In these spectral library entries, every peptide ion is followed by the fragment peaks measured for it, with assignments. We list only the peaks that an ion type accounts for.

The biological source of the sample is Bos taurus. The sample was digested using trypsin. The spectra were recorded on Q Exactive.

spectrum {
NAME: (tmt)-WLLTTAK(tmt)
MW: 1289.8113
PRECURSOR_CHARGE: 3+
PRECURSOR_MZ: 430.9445
|m/z|RA|Annotation|
|:---|:---|:---|
|529.333|1000|b2|
|376.275|736|y1|
|447.312|708|y2|
|416.249|640|b1|
|230.170|535|intact tag|
|548.360|393|y3|
|642.417|316|b3|
|649.407|159|y4|
|501.338|135|a2|
|388.254|119|a1|
|145.097|116|internal-TA-CO|
|725.454|110|b4-H2O|
|185.092|77|internal-TT-H2O|
|175.107|65|internal-TT-CO|
|743.466|50|b4|
|173.093|39|internal-TA|
|203.102|34|internal-TT|
|274.684|25|y3 2+|
}
Conf.: near certain, 99%